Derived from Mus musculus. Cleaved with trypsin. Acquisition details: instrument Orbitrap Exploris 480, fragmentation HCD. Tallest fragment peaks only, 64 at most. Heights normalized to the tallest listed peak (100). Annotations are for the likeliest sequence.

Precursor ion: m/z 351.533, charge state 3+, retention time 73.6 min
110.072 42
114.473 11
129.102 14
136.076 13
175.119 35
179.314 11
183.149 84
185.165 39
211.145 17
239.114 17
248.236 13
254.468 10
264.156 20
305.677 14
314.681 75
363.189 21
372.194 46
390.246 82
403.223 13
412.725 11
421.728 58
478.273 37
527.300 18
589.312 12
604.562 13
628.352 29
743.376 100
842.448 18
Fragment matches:
| m/z | ion |
|---|---|
| 110.072 | immonium H |
| 175.119 | y1 |
| 183.149 | a2 |
| 211.145 | b2 |
| 239.114 | internal-TH |
| 264.156 | y4++ |
| 305.677 | y5-H2O++ |
| 314.681 | y5++ |
| 363.189 | y6-H2O++ |
| 372.194 | y6++ |
| 390.246 | y3 |
| 412.725 | y7-H2O++ |
| 421.728 | y7++ |
| 478.273 | y8++ |
| 527.300 | y4 |
| 628.352 | y5 |
| 743.376 | y6 |
| 842.448 | y7 |
Candidates:
1. PLVDTHSKR (prob. 99%)
Mods: none
Chemical formula: C45H77N15O14
Calculated mass: 1051.5774 Da
Intensity explained: 83%
Cleavages seen: 7 of 8
From protein: Vimentin (Vim, P20152)
Taxon: Mus musculus
Measured neutral mass: 1051.577 Da
Cleavage: one end was not made by the enzyme
Order not shown by the fragments: S7-K8